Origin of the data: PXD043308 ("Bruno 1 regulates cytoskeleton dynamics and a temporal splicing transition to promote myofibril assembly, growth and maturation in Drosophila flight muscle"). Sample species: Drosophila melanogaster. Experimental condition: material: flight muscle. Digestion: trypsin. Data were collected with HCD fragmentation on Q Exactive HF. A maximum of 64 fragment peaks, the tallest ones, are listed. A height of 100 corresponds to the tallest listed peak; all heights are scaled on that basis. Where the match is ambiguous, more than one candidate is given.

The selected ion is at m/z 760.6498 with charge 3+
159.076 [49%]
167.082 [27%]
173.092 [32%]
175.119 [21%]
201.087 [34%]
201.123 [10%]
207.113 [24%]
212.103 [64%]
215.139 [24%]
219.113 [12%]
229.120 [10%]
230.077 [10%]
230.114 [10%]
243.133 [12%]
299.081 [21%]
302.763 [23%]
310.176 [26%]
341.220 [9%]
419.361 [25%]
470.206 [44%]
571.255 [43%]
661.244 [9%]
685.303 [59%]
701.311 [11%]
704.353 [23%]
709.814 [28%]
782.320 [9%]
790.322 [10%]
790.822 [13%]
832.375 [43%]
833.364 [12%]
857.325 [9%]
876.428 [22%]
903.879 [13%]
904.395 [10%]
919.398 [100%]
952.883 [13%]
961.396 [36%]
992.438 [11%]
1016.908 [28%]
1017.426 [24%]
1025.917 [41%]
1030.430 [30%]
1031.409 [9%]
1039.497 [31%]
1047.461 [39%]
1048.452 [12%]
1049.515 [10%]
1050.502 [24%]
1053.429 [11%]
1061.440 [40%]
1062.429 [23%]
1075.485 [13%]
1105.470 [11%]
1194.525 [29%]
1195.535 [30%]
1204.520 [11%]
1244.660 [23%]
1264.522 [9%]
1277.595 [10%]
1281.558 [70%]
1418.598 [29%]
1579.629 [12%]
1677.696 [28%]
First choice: ASAEDN(deam)LC(cam)HSFQSFNTC(cam)YK (confidence 80%)
Neutral mass: 2278.928 Da
Explained peaks:
159.076  b2
173.092  internal-AE-CO
201.087  internal-AE
201.123  internal-N(deam)L-CO
212.103  b3-H2O
229.120  internal-N(deam)L
230.114  b3
310.176  y2
470.206  y3
571.255  y4
685.303  y5
709.814  y11^2
832.375  y6
903.879  y14^2
919.398  y7
952.883  y15-NH3^2
961.396  y15^2
1016.908  y16-H2O^2
1025.917  y16^2
1030.430  y8-NH3
1047.461  y8
1061.440  y17^2
1194.525  y9
1195.535  y9+i
1264.522  y10-NH3
1281.558  y10
1418.598  y11